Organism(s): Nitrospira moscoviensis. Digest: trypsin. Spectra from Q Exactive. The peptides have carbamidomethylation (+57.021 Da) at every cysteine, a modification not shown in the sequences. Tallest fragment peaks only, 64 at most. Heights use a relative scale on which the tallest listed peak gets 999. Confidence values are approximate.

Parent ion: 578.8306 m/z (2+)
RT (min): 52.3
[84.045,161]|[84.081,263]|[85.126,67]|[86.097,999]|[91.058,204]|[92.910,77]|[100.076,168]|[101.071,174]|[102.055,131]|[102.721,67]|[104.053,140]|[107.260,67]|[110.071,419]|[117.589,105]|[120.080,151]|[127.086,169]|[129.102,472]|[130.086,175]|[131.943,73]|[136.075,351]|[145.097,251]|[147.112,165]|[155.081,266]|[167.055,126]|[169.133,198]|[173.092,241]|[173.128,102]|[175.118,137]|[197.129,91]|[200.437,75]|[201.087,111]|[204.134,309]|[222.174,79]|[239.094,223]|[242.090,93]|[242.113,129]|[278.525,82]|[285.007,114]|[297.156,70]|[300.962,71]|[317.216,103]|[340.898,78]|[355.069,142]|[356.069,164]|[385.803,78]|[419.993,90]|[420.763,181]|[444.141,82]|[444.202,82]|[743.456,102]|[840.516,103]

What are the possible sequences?
ATSGPVDVLIGK - very strong, 99%

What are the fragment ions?
imm K-NH3	84.081
imm L/I	86.097
y1-H2O	129.102
y1-NH3	130.086
a2	145.097
y1	147.112
b2-H2O	155.081
b2	173.092
y2	204.134
b3-H2O	242.113
y3	317.216
y8++	420.763
y7	743.456
y8	840.516

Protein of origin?
IPT/TIG domain-containing protein (NITMOv2_2480, A0A0K2GD69), residues 84 to 95.

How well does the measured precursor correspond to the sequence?
Calculated m/z: 578.8322; error: -2.8 ppm.